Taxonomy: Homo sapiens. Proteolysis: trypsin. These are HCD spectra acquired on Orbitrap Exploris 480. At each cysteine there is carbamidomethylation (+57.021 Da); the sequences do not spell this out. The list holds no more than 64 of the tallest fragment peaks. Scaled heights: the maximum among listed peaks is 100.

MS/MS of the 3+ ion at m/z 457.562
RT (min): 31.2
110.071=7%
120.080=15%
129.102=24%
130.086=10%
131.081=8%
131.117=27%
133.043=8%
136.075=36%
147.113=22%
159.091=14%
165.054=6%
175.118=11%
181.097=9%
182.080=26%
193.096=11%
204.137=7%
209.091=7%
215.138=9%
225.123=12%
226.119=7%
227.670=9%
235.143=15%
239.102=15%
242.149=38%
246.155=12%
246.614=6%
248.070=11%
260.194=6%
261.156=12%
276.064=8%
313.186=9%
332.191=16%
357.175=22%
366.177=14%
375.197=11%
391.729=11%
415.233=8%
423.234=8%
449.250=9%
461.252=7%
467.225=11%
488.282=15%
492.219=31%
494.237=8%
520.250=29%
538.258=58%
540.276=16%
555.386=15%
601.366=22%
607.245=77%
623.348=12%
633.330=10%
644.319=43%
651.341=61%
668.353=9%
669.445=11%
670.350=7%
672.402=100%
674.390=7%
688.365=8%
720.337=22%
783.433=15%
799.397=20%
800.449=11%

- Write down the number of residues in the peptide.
  12 amino acid residues.

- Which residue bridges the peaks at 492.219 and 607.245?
  Observed 115.026, residue mass 115.027, matched to aspartate (D).

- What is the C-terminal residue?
  Lysine (K)

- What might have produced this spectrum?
  DIHTALLDCANK, probability 0.99

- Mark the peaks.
  110.071,H immonium
129.102,y1-H2O
130.086,y1-NH3
131.081,y2(2+)
133.043,C(cam) immonium
147.113,y1
246.614,y4(2+)
261.156,y2
332.191,y3
366.177,b3
423.234,internal IHTA
467.225,b4
492.219,y4
520.250,b9(2+)
538.258,b5
607.245,y5
623.348,a6
633.330,b6-H2O
651.341,b6
720.337,y6

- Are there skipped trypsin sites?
  No.

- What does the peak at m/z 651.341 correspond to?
  The annotation at m/z 651.341 is b6, which stands for the first 6 residues (DIHTAL), charge 1+.

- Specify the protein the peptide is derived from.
  Mediator of RNA polymerase II transcription subunit 29 (MED29, Q9NX70), residues 173 to 184.